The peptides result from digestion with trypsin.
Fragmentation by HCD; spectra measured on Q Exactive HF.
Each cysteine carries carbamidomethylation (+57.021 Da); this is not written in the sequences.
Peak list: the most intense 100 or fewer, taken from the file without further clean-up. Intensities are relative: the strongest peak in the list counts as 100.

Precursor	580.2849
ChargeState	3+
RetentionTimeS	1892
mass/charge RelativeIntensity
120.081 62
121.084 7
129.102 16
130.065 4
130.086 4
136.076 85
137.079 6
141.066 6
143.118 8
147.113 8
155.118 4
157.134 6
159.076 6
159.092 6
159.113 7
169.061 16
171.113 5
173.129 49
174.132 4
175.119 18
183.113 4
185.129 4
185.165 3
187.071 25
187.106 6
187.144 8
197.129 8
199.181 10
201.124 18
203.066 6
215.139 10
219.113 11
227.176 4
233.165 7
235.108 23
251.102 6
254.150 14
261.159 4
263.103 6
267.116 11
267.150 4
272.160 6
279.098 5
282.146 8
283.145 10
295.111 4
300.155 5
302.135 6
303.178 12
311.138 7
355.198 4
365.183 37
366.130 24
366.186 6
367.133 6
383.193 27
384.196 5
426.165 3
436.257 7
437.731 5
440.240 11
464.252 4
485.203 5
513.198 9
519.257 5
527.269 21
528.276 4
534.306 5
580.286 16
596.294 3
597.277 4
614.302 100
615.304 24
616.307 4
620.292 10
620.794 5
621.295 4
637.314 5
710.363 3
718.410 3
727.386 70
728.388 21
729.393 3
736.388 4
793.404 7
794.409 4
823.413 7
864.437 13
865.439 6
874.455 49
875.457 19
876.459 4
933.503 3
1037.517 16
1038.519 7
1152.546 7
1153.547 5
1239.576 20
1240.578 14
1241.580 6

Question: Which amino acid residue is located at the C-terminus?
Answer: R = arginine.

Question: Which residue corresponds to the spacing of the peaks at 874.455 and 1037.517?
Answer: Gap: 163.062 | Match: tyrosine (Y) | Residue mass: 163.063

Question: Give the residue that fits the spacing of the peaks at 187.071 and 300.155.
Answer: They sit 113.084 apart, and that matches leucine or isoleucine (L/I) (residue mass 113.084).

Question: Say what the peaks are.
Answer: y1 +R 175.119 | y3 +GA 303.178 | y4 +H 440.240 | y5 +S 527.269 | y6 +S 614.302 | y7 +I 727.386 | y8 +F 874.455 | y8^2+ 437.731 | y9 +Y 1037.517 | y9^2+ 519.257 | y10 +D 1152.546 | y11 +S 1239.576 | y11^2+ 620.292 | b2 +EG 187.071 | b3 +L 300.155 | y6-18 596.294 | y6-17 597.277 | y7-17 710.363 | b2-18 169.061 | b3-18 282.146 | b4-18 383.193 | a2 159.076 | a3 272.160 | p^3+ 580.286 | int. GL-28 143.118 | int. VS-28 159.113 | int. GL 171.113 | int. TV-28 173.129 | int. TV-18 183.113 | int. VS 187.106 | int. LT-28 187.144 | int. LT-18 197.129 | int. TV 201.124 | int. SD 203.066 | int. LT 215.139 | int. FI-28 233.165 | int. DY-28 251.102 | int. FI 261.159 | int. DY 279.098 | int. YF-28 283.145 | int. VSD 302.135 | int. YF 311.138 | int. SDY 366.130 | int. DYF 426.165 | int. SDYF 513.198 | imm. F 120.081 | imm. Y 136.076 | imm. F isotope 121.084 | imm. Y isotope 137.079 | int. TV-28 isotope 174.132 | int. SDY isotope 367.133 | b4-18 isotope 384.196 | y5 isotope 528.276 | y6 isotope 615.304 | y6 2nd isotope 616.307 | y11^2+ isotope 620.794 | y11^2+ 2nd isotope 621.295 | y7 isotope 728.388 | y7 2nd isotope 729.393 | y8 isotope 875.457 | y8 2nd isotope 876.459 | y9 isotope 1038.519 | y10 isotope 1153.547 | y11 isotope 1240.578 | y11 2nd isotope 1241.580

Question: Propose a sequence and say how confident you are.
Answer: {"EGLTVSDYFISSHGAR": "99%"}

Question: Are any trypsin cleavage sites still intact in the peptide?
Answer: It has none.